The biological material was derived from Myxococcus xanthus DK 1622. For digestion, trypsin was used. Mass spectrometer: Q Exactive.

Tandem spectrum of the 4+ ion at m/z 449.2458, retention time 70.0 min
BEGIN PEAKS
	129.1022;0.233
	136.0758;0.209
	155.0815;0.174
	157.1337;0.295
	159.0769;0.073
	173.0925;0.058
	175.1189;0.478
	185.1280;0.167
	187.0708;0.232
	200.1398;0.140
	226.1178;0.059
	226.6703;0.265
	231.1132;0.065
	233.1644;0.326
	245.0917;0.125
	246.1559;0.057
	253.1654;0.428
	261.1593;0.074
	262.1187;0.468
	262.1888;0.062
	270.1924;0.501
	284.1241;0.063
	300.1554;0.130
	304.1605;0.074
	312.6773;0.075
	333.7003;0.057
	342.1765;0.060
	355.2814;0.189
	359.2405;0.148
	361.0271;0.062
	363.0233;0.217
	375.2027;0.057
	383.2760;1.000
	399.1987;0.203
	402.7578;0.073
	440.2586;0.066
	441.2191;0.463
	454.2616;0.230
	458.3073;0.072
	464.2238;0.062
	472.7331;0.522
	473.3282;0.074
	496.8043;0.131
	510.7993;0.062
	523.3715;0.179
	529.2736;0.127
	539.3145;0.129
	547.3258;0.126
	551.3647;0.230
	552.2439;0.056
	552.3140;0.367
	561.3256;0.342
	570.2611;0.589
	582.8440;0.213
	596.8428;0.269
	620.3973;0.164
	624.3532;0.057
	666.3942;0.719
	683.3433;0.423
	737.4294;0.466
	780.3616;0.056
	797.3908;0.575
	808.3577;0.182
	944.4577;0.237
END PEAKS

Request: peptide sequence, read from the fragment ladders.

The precursor ion (m/z 449.2458, charge 4+) has a neutral mass of 1792.954 Da.

y ions read from the C-terminal end; the starting point is water plus a proton (19.018):
y1 175.1189: +156.1011 = R
y2 304.1605: +129.0416 = E
y3 441.2191: +137.0586 = H
y4 570.2611: +129.0420 = E
y5 683.3433: +113.0822 = L/I
y6 797.3908: +114.0475 = N
y7 944.4577: +147.0669 = F
MH+ exceeds the last y ion by 849.50, corresponding to a gap, not read here

The b series goes from the N-terminus, and its starting value is a proton (1.007):
b2 270.1924: +269.1851 = a gap that could be L/I + R
b3 383.2760: +113.0836 = L/I
b5 551.3647: +168.0887 = a gap that could be A + P
b6 666.3942: +115.0295 = D
b7 737.4294: +71.0352 = A

From b 737.4294, y 944.4577 and the neutral mass: 113.08 = L/I

From these steps alone: <269.1851>L<168.0887>DALFNLEHER. L is written for L/I.

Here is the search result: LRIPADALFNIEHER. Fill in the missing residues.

269.1851 = LR (calculated 269.185)
168.0887 = PA (calculated 168.090)
Whole peptide: calculated 1792.958 Da, measured 1792.954.

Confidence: near certain, 99%
Marked peaks: int. AL-CO at 157.1337 | int. AD-CO at 159.0769 | y1 at 175.1189 | int. AL at 185.1280 | int. AD at 187.0708 | int. LF-CO at 233.1644 | b2-NH3 at 253.1654 | int. LF at 261.1593 | int. FN at 262.1187 | b2 at 270.1924 | int. PAD at 284.1241 | int. DAL at 300.1554 | y2 at 304.1605 | b6++ at 333.7003 | y5++ at 342.1765 | a3 at 355.2814 | int. LFN at 375.2027 | b3 at 383.2760 | y6++ at 399.1987 | y3 at 441.2191 | y7-NH3++ at 464.2238 | y7++ at 472.7331 | a5 at 523.3715 | y8++ at 529.2736 | b5 at 551.3647 | y4 at 570.2611 | b6 at 666.3942 | y5 at 683.3433 | b7 at 737.4294 | y6-NH3 at 780.3616 | y6 at 797.3908 | y7 at 944.4577